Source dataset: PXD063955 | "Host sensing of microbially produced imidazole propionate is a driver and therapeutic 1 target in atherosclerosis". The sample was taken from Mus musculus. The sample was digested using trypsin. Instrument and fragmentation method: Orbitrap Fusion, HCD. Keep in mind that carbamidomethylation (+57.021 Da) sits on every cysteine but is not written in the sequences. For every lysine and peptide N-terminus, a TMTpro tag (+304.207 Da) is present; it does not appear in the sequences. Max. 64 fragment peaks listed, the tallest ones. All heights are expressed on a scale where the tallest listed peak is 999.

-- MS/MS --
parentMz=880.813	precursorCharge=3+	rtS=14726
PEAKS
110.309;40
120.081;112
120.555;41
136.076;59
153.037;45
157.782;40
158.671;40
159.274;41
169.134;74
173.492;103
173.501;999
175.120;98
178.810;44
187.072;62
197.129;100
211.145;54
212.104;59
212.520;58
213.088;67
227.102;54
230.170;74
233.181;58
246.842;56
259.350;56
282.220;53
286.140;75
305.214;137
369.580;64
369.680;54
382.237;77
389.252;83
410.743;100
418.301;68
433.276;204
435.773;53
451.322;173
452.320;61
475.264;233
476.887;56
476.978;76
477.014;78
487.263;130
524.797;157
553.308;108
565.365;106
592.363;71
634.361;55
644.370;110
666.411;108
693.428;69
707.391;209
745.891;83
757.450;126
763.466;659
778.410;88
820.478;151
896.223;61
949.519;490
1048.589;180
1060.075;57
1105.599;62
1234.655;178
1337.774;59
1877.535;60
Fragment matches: 451.32: y1 +K, 565.37: y2 +N, 666.41: y3 +T, 763.47: y4 +P, 382.24: y4(2+), 592.36: b3 +SSL, 707.39: b4 +D, 820.48: b5 +L, 949.52: b6 +E, 1048.59: b7 +V, 1105.60: b8 +G, 1234.66: b9 +E, 286.14: internal-EVG, 305.21: intact tag
Candidates:
1. SSLDLEVGEIASDGSIPTNK (confidence 0.99)
Mods: only the fixed ones
Molecular formula: C101[13C]14H192N24[15N]4O41
Calculated mass: 2639.4151 Da
Intensity explained: 36%
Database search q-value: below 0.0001
Protein: Intermembrane lipid transfer protein VPS13C (Vps13c, Q8BX70)
Protein positions: 2873-2892
Protein's organism: Mus musculus
Measured neutral mass: 2639.417 Da
Order taken from the database: S1-L3, I10-I16